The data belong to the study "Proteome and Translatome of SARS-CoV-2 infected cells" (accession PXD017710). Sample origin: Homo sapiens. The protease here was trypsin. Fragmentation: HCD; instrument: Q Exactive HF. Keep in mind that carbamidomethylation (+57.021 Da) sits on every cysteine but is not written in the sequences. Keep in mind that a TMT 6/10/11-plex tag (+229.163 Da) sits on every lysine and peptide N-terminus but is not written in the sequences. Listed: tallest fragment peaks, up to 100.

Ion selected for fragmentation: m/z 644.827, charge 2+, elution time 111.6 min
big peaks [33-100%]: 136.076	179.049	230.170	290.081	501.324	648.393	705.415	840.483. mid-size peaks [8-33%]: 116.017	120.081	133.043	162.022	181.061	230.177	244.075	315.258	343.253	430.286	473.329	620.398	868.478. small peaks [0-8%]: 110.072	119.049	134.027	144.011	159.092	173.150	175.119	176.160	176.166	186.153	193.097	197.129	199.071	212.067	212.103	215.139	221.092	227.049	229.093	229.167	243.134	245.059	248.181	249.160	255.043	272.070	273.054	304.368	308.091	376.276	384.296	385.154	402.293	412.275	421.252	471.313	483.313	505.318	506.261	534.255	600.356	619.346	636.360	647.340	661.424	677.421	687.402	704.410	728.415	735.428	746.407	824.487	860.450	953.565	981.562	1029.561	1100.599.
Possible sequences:
- ISAFGYLEC: 0.99
Modified residues: only the fixed ones | Calculated mass: 1287.6372 Da | Explained intensity: 76% | Cleavages seen: 8 of 8 | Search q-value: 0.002 | Protein: Rho-related GTP-binding protein RhoC (RHOC, P08134) | Location: 151-159 | Taxon: Homo sapiens | Neutral mass: 1287.639 Da | Termini: one end was not made by the enzyme | Stretches of unproven order: none
Fragment annotation: 120.081 is imm. F, 133.043 is imm. C(cam), 136.076 is imm. Y, 179.049 is y(1), 193.097 is int. GY-CO, 215.139 is int. LE-CO, 221.092 is int. GY, 230.170 is cleaved tag, 243.134 is int. LE, 290.081 is y(2)-H2O, 308.091 is y(2), 315.258 is a(1), 343.253 is b(1), 402.293 is a(2), 412.275 is b(2)-H2O, 430.286 is b(2), 473.329 is a(3), 483.313 is b(3)-H2O, 501.324 is b(3), 620.398 is a(4), 648.393 is b(4), 677.421 is a(5), 687.402 is b(5)-H2O, 705.415 is b(5), 840.483 is a(6), 868.478 is b(6), 953.565 is a(7), 981.562 is b(7)